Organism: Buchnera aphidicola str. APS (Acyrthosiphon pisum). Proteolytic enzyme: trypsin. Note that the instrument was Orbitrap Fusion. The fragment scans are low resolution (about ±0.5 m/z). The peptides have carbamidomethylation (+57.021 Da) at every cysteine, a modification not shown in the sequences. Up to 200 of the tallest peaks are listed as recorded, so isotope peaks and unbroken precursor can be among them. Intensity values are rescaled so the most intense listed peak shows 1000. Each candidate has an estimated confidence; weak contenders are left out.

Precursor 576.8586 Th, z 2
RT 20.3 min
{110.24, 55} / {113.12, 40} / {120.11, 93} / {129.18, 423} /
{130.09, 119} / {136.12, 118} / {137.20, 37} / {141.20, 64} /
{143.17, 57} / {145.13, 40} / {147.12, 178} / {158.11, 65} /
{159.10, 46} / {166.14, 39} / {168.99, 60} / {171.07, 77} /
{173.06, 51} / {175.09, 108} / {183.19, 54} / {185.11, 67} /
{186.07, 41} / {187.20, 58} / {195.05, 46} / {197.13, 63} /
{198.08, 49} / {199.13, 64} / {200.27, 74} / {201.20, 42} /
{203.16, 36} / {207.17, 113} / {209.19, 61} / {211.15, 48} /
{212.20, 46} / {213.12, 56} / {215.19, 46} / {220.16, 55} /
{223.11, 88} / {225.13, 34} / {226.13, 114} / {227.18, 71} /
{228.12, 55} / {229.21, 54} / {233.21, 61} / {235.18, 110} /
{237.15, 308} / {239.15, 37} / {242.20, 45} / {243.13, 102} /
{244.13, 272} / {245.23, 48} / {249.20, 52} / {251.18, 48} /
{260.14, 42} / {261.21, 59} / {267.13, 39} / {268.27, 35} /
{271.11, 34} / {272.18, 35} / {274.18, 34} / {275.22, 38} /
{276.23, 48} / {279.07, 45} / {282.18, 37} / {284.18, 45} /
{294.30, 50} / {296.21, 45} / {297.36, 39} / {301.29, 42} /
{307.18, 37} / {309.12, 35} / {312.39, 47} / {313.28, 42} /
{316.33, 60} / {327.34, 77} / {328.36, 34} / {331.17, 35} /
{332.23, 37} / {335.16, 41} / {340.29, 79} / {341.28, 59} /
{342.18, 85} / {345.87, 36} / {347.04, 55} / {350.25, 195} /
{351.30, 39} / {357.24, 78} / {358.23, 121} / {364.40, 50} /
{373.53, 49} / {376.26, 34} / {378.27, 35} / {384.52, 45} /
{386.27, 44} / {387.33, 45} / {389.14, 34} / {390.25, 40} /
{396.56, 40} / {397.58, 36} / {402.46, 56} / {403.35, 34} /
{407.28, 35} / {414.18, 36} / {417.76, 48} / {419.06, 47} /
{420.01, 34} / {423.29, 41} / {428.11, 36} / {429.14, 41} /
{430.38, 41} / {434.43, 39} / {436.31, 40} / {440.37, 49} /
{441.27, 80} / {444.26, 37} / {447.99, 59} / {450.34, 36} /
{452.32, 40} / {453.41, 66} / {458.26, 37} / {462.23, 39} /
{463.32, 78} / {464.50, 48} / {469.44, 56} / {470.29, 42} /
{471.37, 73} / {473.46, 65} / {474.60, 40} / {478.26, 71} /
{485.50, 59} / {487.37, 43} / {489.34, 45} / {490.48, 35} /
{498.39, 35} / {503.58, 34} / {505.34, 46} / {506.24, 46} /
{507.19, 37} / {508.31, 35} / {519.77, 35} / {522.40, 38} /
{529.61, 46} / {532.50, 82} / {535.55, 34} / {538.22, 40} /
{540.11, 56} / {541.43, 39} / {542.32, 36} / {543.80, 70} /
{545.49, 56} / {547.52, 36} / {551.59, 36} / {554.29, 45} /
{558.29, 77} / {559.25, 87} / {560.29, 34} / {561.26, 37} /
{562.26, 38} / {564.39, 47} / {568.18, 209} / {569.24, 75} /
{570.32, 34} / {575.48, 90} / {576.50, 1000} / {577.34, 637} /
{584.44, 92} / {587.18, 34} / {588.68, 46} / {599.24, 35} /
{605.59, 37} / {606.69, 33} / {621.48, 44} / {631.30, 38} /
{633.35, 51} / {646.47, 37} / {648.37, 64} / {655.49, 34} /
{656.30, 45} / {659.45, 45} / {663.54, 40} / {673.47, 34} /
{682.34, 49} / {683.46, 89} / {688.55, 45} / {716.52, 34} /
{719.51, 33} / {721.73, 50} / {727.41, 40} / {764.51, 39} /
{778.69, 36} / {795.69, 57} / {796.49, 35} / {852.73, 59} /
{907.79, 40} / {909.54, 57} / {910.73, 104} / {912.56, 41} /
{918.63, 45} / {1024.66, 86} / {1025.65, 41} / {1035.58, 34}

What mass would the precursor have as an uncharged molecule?
1151.703 Da, the result of (m/z minus 1.00728) times 2.

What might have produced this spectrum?
KNNLVLINPK, probability 99%

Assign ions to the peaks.
129.18 y1-H2O+; 147.12 y1+; 215.19 a2+; 225.13 b2-H2O+; 226.13 b2-NH3+ or y2-H2O+; 243.13 b2+; 244.13 y2+; 342.18 y6++ or b6++; 357.24 b3+; 358.23 y3+; 452.32 b4-H2O+; 470.29 b4+; 471.37 y4+; 568.18 precursor-H2O++; 584.44 y5+; 682.34 b6+; 683.46 y6+; 909.54 b8+; 1024.66 y9+; 1025.65 y9+ isotope

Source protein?
Peptide deformylase (def, P57563), residues 68 to 77.

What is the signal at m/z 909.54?
The annotation at m/z 909.54 is b8+, which stands for the first 8 residues (KNNLVLIN), charge 1+.

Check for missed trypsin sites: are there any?
1, located after K1.

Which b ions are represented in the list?
b2, b3, b4, b6 and b8.